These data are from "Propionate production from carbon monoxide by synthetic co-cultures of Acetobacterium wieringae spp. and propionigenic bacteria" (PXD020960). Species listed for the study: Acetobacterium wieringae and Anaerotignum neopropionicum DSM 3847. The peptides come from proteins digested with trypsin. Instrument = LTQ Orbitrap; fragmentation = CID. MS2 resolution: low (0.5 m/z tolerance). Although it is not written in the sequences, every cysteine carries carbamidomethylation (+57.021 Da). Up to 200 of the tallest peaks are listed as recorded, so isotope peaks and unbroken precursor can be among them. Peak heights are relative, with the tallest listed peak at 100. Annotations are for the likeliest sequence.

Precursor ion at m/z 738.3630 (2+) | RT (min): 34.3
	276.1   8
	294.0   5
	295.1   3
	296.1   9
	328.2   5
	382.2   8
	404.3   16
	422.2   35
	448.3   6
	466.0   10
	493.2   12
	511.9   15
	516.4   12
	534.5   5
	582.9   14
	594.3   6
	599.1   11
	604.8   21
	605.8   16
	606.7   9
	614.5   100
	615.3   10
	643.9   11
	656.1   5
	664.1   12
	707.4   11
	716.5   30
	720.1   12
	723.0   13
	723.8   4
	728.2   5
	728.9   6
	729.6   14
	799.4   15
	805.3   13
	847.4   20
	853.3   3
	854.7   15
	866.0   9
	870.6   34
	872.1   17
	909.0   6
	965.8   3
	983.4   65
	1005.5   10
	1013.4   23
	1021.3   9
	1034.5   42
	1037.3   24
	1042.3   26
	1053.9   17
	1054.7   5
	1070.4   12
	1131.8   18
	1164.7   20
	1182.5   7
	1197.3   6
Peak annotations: 294.0 (y2 +QF); 422.2 (y3 +Q); 493.2 (y4 +A); 805.3 (y7 +QAL); 1034.5 (y9 +DN); 799.4 (b7); 983.4 (b9 +AL); 1182.5 (b11 +AQ); 276.1 (y2-H2O); 853.3 (b8-NH3); 729.6 (p-H2O²⁺)
Top candidate: INVDDNQALAQQF [high]
Molecular formula: C63H98N18O23 | Precursor error: +4.2 ppm | Explained intensity: 25% | Backbone bonds with an ion: 6 of 12 | Observed mass: 1474.711 Da | Specificity: one end was not made by the enzyme | Order not shown by the fragments: I1-D4, D5-N6, A8-L9, Q12-F13